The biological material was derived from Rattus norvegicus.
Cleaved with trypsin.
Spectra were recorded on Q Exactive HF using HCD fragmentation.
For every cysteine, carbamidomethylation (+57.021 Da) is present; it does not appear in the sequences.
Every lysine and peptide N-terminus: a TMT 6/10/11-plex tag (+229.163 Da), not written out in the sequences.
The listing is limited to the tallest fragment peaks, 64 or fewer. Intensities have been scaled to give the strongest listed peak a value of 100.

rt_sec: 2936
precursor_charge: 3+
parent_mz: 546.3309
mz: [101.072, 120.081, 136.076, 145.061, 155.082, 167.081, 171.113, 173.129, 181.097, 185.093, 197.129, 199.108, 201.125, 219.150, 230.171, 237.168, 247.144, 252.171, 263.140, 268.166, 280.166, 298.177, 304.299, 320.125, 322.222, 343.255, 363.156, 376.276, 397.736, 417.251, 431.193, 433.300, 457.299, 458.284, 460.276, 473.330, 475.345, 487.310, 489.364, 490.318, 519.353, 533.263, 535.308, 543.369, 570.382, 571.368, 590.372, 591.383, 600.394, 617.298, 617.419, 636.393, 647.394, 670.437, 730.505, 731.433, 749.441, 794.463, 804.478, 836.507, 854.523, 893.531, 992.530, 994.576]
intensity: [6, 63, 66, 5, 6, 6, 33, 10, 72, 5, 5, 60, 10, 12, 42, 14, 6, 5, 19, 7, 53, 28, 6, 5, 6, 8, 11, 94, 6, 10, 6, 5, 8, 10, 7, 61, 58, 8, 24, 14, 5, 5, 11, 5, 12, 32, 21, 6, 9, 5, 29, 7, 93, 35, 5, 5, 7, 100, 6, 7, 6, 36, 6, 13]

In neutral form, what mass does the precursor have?
A neutral mass of 1635.971 Da follows from (m/z − 1.00728) × 3.

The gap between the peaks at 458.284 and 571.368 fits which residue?
The peaks are 113.084 apart, matching leucine or isoleucine (L/I) with residue mass 113.084.

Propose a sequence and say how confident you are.
DILVPSFYPK
Chance of being right: 0.99

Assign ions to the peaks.
120.081: imm. F, 136.076: imm. Y, 230.171: cleaved tag, 237.168: y2^2, 376.276: y1, 458.284: b2, 473.330: y2, 543.369: a3, 571.368: b3, 636.393: y3, 670.437: b4, 836.507: b6-H2O, 854.523: b6

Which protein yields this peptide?
Alpha-1,6-mannosylglycoprotein 6-beta-N-acetylglucosaminyltransferase A (Mgat5, Q08834), residues 688 to 697.

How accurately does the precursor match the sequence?
From the calculated m/z, 546.3287, an error of +4.1 ppm follows.

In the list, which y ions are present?
y1, y2 and y3.